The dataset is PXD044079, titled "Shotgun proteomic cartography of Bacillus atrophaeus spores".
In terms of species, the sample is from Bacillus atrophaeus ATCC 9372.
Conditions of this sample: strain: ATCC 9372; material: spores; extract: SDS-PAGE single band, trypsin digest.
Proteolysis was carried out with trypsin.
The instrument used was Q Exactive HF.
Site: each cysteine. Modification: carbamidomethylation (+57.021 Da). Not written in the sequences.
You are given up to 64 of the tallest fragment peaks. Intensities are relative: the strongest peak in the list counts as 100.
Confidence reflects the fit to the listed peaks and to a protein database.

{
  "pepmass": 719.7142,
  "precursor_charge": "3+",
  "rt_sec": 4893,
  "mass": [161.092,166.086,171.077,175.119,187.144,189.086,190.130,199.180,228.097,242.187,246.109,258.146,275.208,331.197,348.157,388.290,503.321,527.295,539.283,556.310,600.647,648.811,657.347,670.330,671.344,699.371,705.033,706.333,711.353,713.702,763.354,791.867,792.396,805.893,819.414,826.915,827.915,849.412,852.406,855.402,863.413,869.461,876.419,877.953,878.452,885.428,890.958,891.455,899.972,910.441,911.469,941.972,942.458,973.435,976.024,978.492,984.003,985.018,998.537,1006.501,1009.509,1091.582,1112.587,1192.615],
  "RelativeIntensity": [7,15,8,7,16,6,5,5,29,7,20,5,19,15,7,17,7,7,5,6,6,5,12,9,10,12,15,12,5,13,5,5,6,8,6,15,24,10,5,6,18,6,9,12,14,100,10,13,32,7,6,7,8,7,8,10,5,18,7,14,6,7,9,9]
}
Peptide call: no reliable match
Measured neutral mass: 2156.121 Da